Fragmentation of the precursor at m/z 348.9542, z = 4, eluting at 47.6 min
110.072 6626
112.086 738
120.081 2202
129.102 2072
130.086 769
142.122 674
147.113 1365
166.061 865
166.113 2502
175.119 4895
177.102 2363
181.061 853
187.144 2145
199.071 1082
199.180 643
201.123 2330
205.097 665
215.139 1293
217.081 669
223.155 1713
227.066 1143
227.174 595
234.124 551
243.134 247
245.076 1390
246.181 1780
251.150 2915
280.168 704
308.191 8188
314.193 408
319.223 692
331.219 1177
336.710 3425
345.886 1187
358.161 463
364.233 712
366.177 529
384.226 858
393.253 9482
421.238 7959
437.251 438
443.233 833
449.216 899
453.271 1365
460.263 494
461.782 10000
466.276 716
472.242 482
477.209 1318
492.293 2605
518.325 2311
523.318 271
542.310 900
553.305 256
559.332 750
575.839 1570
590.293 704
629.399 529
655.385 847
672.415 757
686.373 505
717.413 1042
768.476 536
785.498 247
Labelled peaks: 175.119 (y1 +R) | 331.219 (y2 +R) | 166.113 (y2²⁺) | 460.263 (y3 +E) | 559.332 (y4 +V) | 280.168 (y4²⁺) | 672.415 (y5 +L) | 336.710 (y5²⁺) | 785.498 (y6 +L) | 393.253 (y6²⁺) | 461.782 (y7²⁺ +H) | 308.191 (y7³⁺) | 518.325 (y8²⁺ +I) | 345.886 (y8³⁺) | 575.839 (y9²⁺ +D) | 384.226 (y9³⁺) | 243.134 (b2 +IE) | 358.161 (b3 +D) | 314.193 (y2-NH3) | 443.233 (y3-NH3) | 655.385 (y5-NH3) | 768.476 (y6-NH3) | 453.271 (y7-NH3²⁺) | 590.293 (b5-H2O) | 215.139 (a2) | 199.180 (int. LL-CO) | 217.081 (int. ED-CO) | 223.155 (int. IH-CO) | 227.066 (int. ED-H2O) | 227.174 (int. LL) | 245.076 (int. ED) | 251.150 (int. IH) | 364.233 (int. IHL) | 366.177 (int. DIH) | 110.072 (imm. H) | 112.086 (imm. R-NH3)
Best hit: IEDIHLLVERR
Reliability: secure, 99%
Other contenders: none found
Chemical formula: C61H105N19O18
Error: -0.6 ppm
Backbone bonds with an ion: 9 of 10
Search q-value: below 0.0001
Protein match: Autotaxin (ENPP2, Q13822)
Residues: 441-451
Protein's organism: Homo sapiens
Observed mass: 1391.788 Da
Stretches of unproven order: I1-E2

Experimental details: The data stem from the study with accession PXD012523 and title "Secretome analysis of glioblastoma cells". The sample was prepared from Homo sapiens. Proteolytic enzyme: trypsin. MS2 spectra: HCD, acquired on Q Exactive.